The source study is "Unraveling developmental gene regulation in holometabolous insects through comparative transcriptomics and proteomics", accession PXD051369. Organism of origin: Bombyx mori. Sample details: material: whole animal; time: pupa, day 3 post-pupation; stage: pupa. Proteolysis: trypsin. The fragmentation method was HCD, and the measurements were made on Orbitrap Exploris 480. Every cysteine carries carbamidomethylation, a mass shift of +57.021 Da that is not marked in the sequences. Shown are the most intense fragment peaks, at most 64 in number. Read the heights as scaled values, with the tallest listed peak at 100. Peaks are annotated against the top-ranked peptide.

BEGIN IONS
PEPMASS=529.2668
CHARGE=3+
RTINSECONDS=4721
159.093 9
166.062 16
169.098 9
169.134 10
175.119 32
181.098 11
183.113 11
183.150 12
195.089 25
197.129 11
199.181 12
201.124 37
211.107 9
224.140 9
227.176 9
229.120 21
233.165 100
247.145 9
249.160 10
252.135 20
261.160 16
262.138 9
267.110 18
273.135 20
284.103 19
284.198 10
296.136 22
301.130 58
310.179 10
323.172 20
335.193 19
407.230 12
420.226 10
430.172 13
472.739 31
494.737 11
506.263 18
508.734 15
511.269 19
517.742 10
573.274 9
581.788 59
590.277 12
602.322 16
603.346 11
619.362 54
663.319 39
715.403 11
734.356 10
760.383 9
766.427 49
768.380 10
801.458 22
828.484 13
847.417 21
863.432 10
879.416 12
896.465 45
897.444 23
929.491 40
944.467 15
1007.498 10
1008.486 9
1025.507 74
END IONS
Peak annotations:
310.179 y2+
407.230 y3+
420.226 y6++
896.465 y7+
1025.507 y8+
581.788 y9++
663.319 y10++
261.160 b2+
1007.498 y8-H2O+
1008.486 y8-NH3+
573.274 y9-NH3++
233.165 a2+
430.172 int YHE
Sequences that fit:
* FIYHEGERFPYK (prob. 99%)
Modifications: none | Error: +3.8 ppm | Intensity explained: 31% | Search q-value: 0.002 | Protein match: Arylphorin (733005, Q1HPP4) | Protein positions: 676-687 | Order not fixed by the main ion series: F1-I2, E7-F9, Y11-K12